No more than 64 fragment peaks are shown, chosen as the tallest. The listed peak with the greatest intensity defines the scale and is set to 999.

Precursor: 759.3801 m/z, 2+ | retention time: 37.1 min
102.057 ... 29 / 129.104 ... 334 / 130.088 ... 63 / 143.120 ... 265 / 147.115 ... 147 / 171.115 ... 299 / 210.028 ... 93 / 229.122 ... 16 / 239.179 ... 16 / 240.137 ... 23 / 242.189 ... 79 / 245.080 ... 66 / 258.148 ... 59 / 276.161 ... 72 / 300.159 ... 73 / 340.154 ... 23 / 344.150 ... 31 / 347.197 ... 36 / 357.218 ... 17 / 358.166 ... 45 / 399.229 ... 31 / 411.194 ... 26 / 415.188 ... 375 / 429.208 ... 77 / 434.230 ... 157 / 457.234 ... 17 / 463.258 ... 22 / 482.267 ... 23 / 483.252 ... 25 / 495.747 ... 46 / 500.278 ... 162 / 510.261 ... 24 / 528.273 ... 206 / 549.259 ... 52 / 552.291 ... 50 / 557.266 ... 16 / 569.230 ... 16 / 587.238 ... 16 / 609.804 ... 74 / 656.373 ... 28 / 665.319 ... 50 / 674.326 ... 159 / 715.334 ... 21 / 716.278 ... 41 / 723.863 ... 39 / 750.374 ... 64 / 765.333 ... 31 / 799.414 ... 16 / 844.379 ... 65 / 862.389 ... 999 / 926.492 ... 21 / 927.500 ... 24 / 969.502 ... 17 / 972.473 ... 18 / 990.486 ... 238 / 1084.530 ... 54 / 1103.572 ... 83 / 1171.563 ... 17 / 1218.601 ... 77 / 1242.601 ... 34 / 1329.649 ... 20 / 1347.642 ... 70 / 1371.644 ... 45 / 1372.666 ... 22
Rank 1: AVEDLKPSEDSAEK
Est. probability: 99%
Modifications: none
Elemental formula: C63H104N16O27
Calculated monoisotopic mass: 1516.7257 Da
Intensity explained: 90%
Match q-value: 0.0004
From protein: Preprotein translocase subunit YajC (yajC, A0A9Q3SY76)
Organism: Leuconostoc gasicomitatum
Precursor neutral mass: 1516.746 Da
Cleavage: one end was not made by the enzyme
Peak labels: 147.115 = y1 +K | 276.161 = y2 +E | 347.197 = y3 +A | 434.230 = y4 +S | 549.259 = y5 +D | 765.333 = y7 +SE | 862.389 = y8 +P | 990.486 = y9 +K | 495.747 = y9^2+ | 1103.572 = y10 +L | 552.291 = y10^2+ | 1218.601 = y11 +D | 609.804 = y11^2+ | 1347.642 = y12 +E | 674.326 = y12^2+ | 723.863 = y13^2+ +V | 171.115 = b2 +AV | 300.159 = b3 +E | 415.188 = b4 +D | 528.273 = b5 +L | 656.373 = b6 +K | 969.502 = b9 +PSE | 1084.530 = b10 +D | 1171.563 = b11 +S | 1242.601 = b12 +A | 1371.644 = b13 +E | 129.104 = y1-H2O | 130.088 = y1-NH3 | 258.148 = y2-H2O | 844.379 = y8-H2O | 972.473 = y9-H2O | 665.319 = y12-H2O^2+ | 510.261 = b5-H2O | 143.120 = a2 | 500.278 = a5 | 750.374 = precursor-H2O^2+ | 229.122 = int. VE | 242.189 = int. LK | 245.080 = int. ED | 340.154 = int. EDL-H2O | 344.150 = int. VED | 357.218 = int. DLK | 358.166 = int. EDL | 457.234 = int. VEDL | 587.238 = int. PSEDSA | 102.057 = immonium E

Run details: Recorded for this sample: material: bacterial cells; medium: meat simulation medium; time: exponential growth phase. Digestion of the proteins employed trypsin. The mass spectrometer used was Q Exactive HF-X, with HCD as the fragmentation method.